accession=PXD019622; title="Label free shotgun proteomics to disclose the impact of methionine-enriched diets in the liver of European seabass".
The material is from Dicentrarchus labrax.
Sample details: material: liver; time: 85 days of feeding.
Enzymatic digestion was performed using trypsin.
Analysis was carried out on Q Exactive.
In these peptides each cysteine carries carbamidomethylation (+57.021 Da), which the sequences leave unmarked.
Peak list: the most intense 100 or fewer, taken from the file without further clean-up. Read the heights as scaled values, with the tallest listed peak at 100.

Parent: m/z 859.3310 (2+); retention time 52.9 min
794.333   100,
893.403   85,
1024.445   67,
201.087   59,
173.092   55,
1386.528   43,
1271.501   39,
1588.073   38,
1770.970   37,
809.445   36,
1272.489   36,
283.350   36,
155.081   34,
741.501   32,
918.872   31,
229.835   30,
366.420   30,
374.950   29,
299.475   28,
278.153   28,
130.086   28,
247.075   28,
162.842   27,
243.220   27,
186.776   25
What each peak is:
m/z 278.153: y_2 +MK
m/z 794.333: y_7
m/z 893.403: y_8 +V
m/z 1024.445: y_9 +M
m/z 1271.501: y_11 +SC
m/z 1386.528: y_12 +D
m/z 201.087: b_2 +EA
m/z 130.086: y_1-NH3
m/z 173.092: a_2
m/z 247.075: internal MD
Proposed peptides:
* EAMDSCMVEESNGMK (confident, 99%)
PTMs: only the fixed ones | Formula: C65H108N18O28S4 | Matched intensity: 53% | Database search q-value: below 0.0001 | Protein match: Desmoplakin a (LOC127373778, A0A8C4HWH1) | Organism: Dicentrarchus labrax